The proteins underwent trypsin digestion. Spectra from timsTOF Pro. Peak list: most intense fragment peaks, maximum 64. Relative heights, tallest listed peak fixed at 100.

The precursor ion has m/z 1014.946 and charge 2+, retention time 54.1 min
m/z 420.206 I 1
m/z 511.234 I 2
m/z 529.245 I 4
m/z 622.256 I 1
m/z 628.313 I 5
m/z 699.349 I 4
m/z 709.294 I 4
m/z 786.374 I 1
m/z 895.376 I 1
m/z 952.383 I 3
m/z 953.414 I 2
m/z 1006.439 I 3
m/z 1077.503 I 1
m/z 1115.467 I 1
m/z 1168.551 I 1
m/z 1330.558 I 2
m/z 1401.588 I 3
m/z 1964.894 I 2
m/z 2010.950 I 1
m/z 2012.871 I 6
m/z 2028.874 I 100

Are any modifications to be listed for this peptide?
Yes, record carbamidomethylation on C3 and oxidation on M16.

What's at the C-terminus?
Arginine, symbol R.

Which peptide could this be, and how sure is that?
#1 SPC[+57.0215]ALVASQYGWSGNM[+15.9949]ER 99%

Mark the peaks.
- 628.313: b(6)
- 699.349: b(7)
- 709.294: y(6)
- 529.245: b(5)
- 1401.588: y(12)
- 952.383: y(8)
- 1006.439: prec-NH3++
- 1330.558: y(11)
- 511.234: b(5)-H2O
- 895.376: y(7)
- 1115.467: y(9)
- 622.256: y(5)
- 786.374: b(8)
- 1077.503: b(10)

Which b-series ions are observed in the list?
b5, b6, b7, b8 and b10.